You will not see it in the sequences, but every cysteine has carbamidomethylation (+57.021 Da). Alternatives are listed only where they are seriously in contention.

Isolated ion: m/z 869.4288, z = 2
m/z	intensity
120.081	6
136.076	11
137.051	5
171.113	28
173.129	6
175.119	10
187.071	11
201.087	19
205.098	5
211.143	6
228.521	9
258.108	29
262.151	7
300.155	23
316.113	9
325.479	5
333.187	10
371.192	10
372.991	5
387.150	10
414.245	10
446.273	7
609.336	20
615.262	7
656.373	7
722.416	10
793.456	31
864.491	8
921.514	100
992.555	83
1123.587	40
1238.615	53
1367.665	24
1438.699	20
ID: IGEAEDMAGAAIYLASR
How sure: 0.99
Monoisotopic mass: 1736.8403 Da
Mass error: +1.6 ppm
Bond coverage: 15 of 16
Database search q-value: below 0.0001
From protein: D-xylose 1-dehydrogenase (CCNA_01642, A0A0H3C8G0)
Location: 219-235
Precursor neutral mass: 1736.843 Da
Residues the ladder does not order: I1-G2
What each peak is: y1 = 175.119, y2 = 262.151, y3 = 333.187, y4 = 446.273, y5 = 609.336, y6 = 722.416, y7 = 793.456, y8 = 864.491, y9 = 921.514, y10 = 992.555, y11 = 1123.587, y12 = 1238.615, y13 = 1367.665, y14 = 1438.699, b2 = 171.113, b3 = 300.155, b4 = 371.192, b6 = 615.262, int GE = 187.071, int EA = 201.087, int GEA = 258.108, int AED = 316.113, int GEAE = 387.150, imm. Y = 136.076

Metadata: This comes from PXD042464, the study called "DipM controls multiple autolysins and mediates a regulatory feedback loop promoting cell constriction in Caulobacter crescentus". This sample is of Caulobacter vibrioides origin. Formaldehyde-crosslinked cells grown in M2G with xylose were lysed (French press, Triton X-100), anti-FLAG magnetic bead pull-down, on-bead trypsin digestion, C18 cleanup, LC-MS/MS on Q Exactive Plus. The sample: strain: NA1000 derivative; material: cells; extract: anti-FLAG co-immunoprecipitation after formaldehyde crosslinking. The enzyme used for digestion was trypsin. These are HCD spectra acquired on Q Exactive Plus.